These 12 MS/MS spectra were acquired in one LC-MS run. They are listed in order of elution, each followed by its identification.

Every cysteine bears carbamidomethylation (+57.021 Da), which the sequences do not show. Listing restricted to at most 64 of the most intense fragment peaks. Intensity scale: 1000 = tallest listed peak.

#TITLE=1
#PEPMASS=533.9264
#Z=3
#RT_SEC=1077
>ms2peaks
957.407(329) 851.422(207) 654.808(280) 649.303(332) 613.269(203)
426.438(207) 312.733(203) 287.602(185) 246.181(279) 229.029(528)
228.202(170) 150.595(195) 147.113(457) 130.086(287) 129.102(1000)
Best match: KYHTINGHNCEVK - very high, 99%
Calculated monoisotopic mass: 1598.7624 Da
Backbone bonds with an ion: 6 of 12
Protein: Heterogeneous nuclear ribonucleoprotein A3 (HNRNPA3, P51991)
Protein positions: 187-199
Organism: Homo sapiens
Ion assignments: 129.102 (y1-H2O+), 147.113 (y1+), 649.303 (y5+), 957.407 (y8+), 130.086 (y1-NH3+), 654.808 (y11++), 246.181 (y2+), 613.269 (b10++)

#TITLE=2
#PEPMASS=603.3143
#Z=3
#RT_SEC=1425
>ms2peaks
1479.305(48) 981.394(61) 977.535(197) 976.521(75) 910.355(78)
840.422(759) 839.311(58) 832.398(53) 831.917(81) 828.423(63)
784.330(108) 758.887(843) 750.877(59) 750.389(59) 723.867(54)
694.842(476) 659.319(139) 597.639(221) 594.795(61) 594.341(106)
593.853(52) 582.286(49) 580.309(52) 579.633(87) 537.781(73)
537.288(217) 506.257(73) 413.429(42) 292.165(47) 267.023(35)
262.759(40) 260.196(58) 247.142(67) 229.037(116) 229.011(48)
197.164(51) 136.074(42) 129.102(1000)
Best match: KYKAEDEVQRERVSA - high, 90%
Calculated monoisotopic mass: 1806.9224 Da
Backbone bonds with an ion: 6 of 14
Protein: Heat shock 70 kDa protein 1A (HSPA1A, P0DMV8)
Protein positions: 524-538
Organism: Homo sapiens
Ion assignments: 758.887 (y13++), 840.422 (y14++), 694.842 (y12++), 597.639 (prec-NH3+++), 537.288 (y9++), 659.319 (y11++), 831.917 (y14-NH3++), 506.257 (y13+++), 828.423 (y7-NH3+), 594.795 (y10++), 292.165 (b2+), 136.074 (imm(Y))

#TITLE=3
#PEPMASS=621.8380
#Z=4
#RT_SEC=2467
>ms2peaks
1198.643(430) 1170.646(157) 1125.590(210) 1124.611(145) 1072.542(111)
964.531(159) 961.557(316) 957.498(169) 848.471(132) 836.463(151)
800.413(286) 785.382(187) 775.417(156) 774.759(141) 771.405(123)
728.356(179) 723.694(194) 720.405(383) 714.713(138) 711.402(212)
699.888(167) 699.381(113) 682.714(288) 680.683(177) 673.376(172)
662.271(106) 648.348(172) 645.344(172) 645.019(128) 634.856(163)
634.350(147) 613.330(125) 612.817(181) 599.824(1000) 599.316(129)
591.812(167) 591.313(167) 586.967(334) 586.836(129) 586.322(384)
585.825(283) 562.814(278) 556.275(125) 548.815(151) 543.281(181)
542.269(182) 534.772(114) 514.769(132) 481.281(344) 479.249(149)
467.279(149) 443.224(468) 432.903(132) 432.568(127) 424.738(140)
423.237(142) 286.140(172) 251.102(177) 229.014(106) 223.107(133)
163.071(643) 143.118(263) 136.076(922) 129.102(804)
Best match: KERVEEKEGIPPQQQRLIYSG - very high, 99%
Calculated monoisotopic mass: 2483.3132 Da
Backbone bonds with an ion: 11 of 20
Protein: Ubiquitin-like protein NEDD8 (NEDD8, Q15843)
Protein positions: 27-47
Organism: Homo sapiens
Ion assignments: 599.824 (b10++), 136.076 (imm(Y)), 163.071 (y2+), 1198.643 (b10+), 586.322 (y10-H2O++), 720.405 (b18+++), 682.714 (b17+++), 543.281 (b9++), 648.348 (b11++), 591.812 (b10-NH3++ iso1), 591.313 (b10-NH3++), 964.531 (y8+), 1170.646 (a10+), 836.463 (y7+), 774.759 (b19+++), 514.769 (b8++), 432.903 (b11+++ iso1), 848.471 (y15-H2O++), 645.019 (b16+++), 432.568 (b11+++), 771.405 (b6+), 534.772 (b9-NH3++)

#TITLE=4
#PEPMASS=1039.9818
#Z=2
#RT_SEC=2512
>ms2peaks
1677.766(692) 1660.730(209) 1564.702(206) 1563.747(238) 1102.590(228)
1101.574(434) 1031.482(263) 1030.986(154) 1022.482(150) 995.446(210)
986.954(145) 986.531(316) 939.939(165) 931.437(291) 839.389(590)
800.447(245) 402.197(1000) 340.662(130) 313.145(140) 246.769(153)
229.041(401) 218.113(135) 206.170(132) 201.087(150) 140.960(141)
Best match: KCREILSVDCSTNNPSQA - high, 90%
Calculated monoisotopic mass: 2077.9521 Da
Backbone bonds with an ion: 7 of 17
Protein: Clusterin (CLU, P10909)
Protein positions: 304-321
Organism: Homo sapiens
Ion assignments: 402.197 (y4+), 1677.766 (b14+), 839.389 (b14++), 1101.574 (b9+), 986.531 (b8+), 931.437 (b16++), 1031.482 (prec-NH3++), 800.447 (b6+), 1563.747 (b13+), 995.446 (b17++), 1660.730 (b14-NH3+), 1030.986 (prec-H2O++), 201.087 (y2-NH3+), 986.954 (b17-NH3++), 218.113 (y2+)

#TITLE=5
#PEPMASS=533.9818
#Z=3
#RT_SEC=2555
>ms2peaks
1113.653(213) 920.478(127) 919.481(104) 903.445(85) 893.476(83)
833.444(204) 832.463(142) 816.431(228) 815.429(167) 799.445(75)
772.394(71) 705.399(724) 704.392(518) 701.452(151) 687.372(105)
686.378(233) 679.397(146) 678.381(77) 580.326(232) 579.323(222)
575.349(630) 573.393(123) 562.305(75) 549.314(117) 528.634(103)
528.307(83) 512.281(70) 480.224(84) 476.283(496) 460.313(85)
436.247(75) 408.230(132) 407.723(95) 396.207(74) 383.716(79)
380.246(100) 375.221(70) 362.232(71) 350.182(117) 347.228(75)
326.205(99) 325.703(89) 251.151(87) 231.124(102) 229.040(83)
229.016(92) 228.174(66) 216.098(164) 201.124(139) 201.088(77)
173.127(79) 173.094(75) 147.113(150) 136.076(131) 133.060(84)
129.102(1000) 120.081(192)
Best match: KTEKPDTVQLLTVK - high, 90%
Calculated monoisotopic mass: 1598.9243 Da
Backbone bonds with an ion: 7 of 13
Protein: A-kinase anchor protein 12 (AKAP12, Q02952)
Protein positions: 189-202
Organism: Homo sapiens
Ion assignments: 129.102 (y1-H2O+), 1113.653 (y10+), 701.452 (y6+), 147.113 (y1+), 573.393 (y5+), 350.182 (b6++), 460.313 (y4+), 528.307 (prec-NH3+++), 347.228 (y3+), 562.305 (b10-NH3++)
Further peaks fit a co-eluting peptide: KHIAEVSQEVTRSL (3+, m/z 532.96): 476.283 (y4+), 575.349 (y5+), 579.323 (b5+), 704.392 (y6+), 893.476 (b8+), 919.481 (y8+)

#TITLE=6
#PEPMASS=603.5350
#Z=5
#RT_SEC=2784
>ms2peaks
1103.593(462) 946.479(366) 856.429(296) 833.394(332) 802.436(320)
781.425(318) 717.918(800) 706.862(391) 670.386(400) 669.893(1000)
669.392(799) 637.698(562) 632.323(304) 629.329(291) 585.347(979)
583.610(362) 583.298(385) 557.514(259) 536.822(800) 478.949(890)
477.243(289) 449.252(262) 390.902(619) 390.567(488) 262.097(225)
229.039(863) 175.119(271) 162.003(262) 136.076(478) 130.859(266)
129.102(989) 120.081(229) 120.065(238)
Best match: KISPSGPGGPGPAPGPGPAPPAPPAPPPRGPKR - high, 90%
Calculated monoisotopic mass: 3012.6410 Da
Backbone bonds with an ion: 8 of 32
Protein: SH3 and multiple ankyrin repeat domains protein 3 (SHANK3, Q9BYB0)
Protein positions: 508-540
Organism: Homo sapiens
Ion assignments: 669.893 (y13++ iso1), 585.347 (y11++), 478.949 (y14+++), 536.822 (y10++), 717.918 (y14++), 669.392 (y13++), 390.902 (y11+++ iso1), 637.698 (y20+++), 390.567 (y11+++), 1103.593 (b13+), 781.425 (b9+), 629.329 (b15++), 477.243 (internal-PGPAPG), 175.119 (y1+)

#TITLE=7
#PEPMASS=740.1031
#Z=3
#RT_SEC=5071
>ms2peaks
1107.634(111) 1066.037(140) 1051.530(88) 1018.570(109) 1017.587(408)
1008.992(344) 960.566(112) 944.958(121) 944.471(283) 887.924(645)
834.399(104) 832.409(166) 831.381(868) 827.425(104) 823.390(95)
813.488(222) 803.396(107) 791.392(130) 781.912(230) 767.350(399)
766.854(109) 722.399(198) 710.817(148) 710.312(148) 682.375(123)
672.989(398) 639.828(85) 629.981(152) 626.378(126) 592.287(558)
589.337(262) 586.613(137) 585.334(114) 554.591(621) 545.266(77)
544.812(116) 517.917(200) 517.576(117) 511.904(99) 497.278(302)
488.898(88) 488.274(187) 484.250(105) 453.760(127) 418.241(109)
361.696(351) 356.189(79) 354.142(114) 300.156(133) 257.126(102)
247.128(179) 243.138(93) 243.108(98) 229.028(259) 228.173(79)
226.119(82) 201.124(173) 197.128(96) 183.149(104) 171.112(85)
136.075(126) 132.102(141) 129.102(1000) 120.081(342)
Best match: KGNTALHIASLAGQAEVVKVLV - high, 90%
Calculated monoisotopic mass: 2217.2845 Da
Backbone bonds with an ion: 7 of 21
Ion assignments: 361.696 (b7++), 497.278 (b10++), 589.337 (b12++), 781.912 (b16++), 722.399 (b7+), 488.274 (b10-H2O++), 453.760 (b9++), 544.812 (b11-H2O++), 585.334 (b6+), 418.241 (b8++)

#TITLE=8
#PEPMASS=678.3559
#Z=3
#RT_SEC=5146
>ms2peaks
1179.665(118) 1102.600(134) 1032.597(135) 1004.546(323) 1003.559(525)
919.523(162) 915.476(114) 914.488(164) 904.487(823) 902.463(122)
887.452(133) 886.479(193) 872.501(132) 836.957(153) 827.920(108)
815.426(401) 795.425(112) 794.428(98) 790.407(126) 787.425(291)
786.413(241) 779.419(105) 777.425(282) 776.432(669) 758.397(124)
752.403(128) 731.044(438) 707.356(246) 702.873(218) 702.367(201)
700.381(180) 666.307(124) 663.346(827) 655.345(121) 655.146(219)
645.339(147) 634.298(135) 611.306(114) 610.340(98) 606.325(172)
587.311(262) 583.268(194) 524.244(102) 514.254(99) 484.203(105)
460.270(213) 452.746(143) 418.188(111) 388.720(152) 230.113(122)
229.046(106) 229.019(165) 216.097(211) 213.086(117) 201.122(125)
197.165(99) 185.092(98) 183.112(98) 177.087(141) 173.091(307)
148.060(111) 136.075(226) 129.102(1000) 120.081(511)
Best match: KFTASAGIQVVGDDLTVTNP - high, 90%
Calculated monoisotopic mass: 2032.0477 Da
Backbone bonds with an ion: 6 of 19
Protein: Alpha-enolase (ENO1, P06733)
Protein positions: 306-325
Organism: Homo sapiens
Ion assignments: 663.346 (b7+), 904.487 (b9+), 776.432 (b8+), 1003.559 (b10+), 120.081 (imm(F)), 216.097 (internal-SAG), 886.479 (b9-H2O+), 606.325 (b6+), 388.720 (b8++), 645.339 (b7-H2O+), 452.746 (b9++), 887.452 (b9-NH3+), 230.113 (y2+), 213.086 (y2-NH3+), 514.254 (y5-NH3+)

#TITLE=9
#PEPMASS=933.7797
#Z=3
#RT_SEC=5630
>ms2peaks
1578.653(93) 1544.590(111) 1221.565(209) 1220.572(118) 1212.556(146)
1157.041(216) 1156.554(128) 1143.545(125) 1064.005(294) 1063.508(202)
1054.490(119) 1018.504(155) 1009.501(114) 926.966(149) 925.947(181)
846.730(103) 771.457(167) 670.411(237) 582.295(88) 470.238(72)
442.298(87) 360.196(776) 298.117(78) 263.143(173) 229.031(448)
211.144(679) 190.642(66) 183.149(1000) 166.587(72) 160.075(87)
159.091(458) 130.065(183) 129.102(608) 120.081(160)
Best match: KLTVIDTPGFGDHINNENCWQPIM - high, 90%
Calculated monoisotopic mass: 2798.3156 Da
Backbone bonds with an ion: 7 of 23
Protein: Septin-9 (SEPTIN9, Q9UHD8)
Protein positions: 357-380
Organism: Homo sapiens
Ion assignments: 360.196 (y3+), 159.091 (imm(W)), 1064.005 (b19++ iso1), 670.411 (b6+), 1063.508 (b19++), 263.143 (y2+), 771.457 (b7+), 120.081 (imm(F)), 1156.554 (b20++), 1054.490 (b19-H2O++), 1220.572 (b21++), 442.298 (b4+)

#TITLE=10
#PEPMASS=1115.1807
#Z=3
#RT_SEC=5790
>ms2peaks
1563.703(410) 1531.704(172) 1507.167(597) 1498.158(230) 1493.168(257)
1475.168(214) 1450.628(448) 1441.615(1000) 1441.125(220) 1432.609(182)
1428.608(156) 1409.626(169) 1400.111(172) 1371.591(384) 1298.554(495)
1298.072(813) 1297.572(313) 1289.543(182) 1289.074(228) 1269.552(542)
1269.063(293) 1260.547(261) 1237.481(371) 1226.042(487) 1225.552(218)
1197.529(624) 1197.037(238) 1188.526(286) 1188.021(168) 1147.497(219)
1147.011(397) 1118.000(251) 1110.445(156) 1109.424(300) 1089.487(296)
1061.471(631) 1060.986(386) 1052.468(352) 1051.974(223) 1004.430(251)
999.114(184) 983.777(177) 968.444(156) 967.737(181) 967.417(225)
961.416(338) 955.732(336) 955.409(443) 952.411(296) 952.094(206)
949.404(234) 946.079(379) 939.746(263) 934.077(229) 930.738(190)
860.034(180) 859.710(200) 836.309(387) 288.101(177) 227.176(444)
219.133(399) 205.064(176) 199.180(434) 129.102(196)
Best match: KESESCDCLQGFQLTHSLGGGTGSGM[+15.9949]GTLLIS - high, 90%
Calculated monoisotopic mass: 3342.5166 Da
Backbone bonds with an ion: 12 of 31
Ion assignments: 1441.615 (b28-NH3++), 1298.072 (b25++ iso1), 1197.529 (b22++ iso1), 219.133 (y2+), 836.309 (b7+), 1060.986 (b18++), 1237.481 (b10+), 1052.468 (b18-NH3++), 1297.572 (b25++), 1109.424 (b9+), 1089.487 (b19++), 952.411 (b16-NH3++), 1269.063 (b24++), 1188.526 (b22-NH3++), 1260.547 (b24-NH3++), 1118.000 (b20++), 1004.430 (b17++), 1197.037 (b22++), 1498.158 (b29-NH3++), 1289.074 (b25-NH3++), 1051.974 (b18-H2O++), 1441.125 (b28-H2O++), 1225.552 (b23++), 1188.021 (b22-H2O++)

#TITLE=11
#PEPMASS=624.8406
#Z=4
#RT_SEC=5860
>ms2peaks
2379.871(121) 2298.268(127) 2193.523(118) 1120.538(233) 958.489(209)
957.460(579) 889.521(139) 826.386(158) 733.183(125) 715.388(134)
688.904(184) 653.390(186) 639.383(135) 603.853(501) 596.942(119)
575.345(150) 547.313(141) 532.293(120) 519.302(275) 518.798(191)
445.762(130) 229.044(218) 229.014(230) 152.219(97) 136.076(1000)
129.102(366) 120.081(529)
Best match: KLGRYSALFLGVAYGATRYNYL - high, 90%
Calculated monoisotopic mass: 2495.3325 Da
Backbone bonds with an ion: 7 of 21
Protein: ATP synthase F(0) complex subunit e, mitochondrial (ATP5ME, P56385)
Protein positions: 12-33
Organism: Homo sapiens
Ion assignments: 136.076 (imm(Y)), 957.460 (y8+), 120.081 (imm(F)), 603.853 (b11++), 1120.538 (y9+), 518.798 (b9++), 653.390 (b12++), 688.904 (b13++), 575.345 (b10++), 889.521 (b8+)

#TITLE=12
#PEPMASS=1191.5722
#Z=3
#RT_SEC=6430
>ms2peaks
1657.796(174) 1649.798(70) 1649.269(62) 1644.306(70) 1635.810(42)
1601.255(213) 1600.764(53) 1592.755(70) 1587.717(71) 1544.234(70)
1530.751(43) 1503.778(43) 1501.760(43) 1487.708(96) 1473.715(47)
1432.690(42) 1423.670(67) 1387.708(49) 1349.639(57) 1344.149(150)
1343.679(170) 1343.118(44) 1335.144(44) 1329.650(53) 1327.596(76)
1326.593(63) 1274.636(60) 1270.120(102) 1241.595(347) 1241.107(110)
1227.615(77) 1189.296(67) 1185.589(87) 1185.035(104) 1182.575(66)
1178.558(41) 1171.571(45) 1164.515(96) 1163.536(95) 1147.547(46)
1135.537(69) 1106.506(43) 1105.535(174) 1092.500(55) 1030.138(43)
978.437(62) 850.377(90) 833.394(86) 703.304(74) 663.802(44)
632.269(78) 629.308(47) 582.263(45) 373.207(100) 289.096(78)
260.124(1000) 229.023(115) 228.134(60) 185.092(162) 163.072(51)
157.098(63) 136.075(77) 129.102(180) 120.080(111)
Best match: KEMQDAFQNAYMELGGLGERVLGFCQLNLPSG - high, 90%
Calculated monoisotopic mass: 3571.6898 Da
Backbone bonds with an ion: 12 of 31
Protein: Sodium/potassium-transporting ATPase subunit alpha-2 (ATP1A2, P50993)
Protein positions: 529-560
Organism: Homo sapiens
Ion assignments: 260.124 (y3+), 120.080 (imm(F)), 1241.107 (b22++), 373.207 (y4+), 1163.536 (b10+), 850.377 (b7+), 1185.589 (prec-H2O+++), 632.269 (b5+), 136.075 (imm(Y)), 1327.596 (b11+ iso1), 703.304 (b6+), 1592.755 (y29++), 1649.798 (y30-NH3++), 1326.593 (b11+), 1649.269 (y30-H2O++), 978.437 (b8+), 228.134 (internal-LGG), 1092.500 (y10+), 1600.764 (b28++), 163.072 (y2+), 582.263 (b10++), 663.802 (b11++), 1343.118 (b24++)

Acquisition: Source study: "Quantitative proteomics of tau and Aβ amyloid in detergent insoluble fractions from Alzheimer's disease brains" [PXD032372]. Taxon: Homo sapiens. The sample: material: frontal cortex; clinical group: Alzheimer's disease. Proteolysis: Lys-N. Data were collected with HCD fragmentation on Orbitrap Eclipse.